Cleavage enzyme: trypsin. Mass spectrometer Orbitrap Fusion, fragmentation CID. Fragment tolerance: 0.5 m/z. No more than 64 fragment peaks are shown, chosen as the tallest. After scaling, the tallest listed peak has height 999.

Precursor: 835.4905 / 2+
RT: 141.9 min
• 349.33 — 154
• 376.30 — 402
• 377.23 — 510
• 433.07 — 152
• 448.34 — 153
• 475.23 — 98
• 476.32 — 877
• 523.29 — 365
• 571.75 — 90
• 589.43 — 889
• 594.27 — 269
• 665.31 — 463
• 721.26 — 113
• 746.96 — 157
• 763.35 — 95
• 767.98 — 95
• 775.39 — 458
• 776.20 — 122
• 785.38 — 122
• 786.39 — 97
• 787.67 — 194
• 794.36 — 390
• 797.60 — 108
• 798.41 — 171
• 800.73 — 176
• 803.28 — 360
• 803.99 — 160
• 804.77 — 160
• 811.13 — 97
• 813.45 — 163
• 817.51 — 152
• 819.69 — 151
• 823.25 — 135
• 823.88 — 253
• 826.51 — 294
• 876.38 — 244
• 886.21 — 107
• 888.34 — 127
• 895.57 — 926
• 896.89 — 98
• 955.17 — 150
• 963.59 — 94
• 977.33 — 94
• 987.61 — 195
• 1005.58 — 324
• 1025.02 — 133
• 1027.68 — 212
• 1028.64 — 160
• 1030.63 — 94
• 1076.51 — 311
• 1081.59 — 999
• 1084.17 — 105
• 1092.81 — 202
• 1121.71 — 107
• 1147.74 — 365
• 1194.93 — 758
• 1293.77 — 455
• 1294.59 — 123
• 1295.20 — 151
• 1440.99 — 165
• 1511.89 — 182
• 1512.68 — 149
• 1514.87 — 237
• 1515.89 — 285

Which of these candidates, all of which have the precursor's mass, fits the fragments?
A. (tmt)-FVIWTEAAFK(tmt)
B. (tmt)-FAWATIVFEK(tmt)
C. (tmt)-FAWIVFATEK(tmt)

A ((tmt)-FVIWTEAAFK(tmt)).

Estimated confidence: 99%
Identified fragments:
a1+ 349.33
y1+ 376.30
b1+ 377.23
a2+ or y6++ 448.34
b2+ 476.32
y2+ 523.29
b3+ 589.43
y3+ 594.27
y4+ 665.31
b4+ 775.39
b4+ iso1 776.20
y5+ 794.36
precursor-H2O++ 826.51
b5+ 876.38
y6+ 895.57
b6-H2O+ 987.61
b6+ 1005.58
b7+ 1076.51
y7+ 1081.59
b8+ 1147.74
y8+ 1194.93
y9+ 1293.77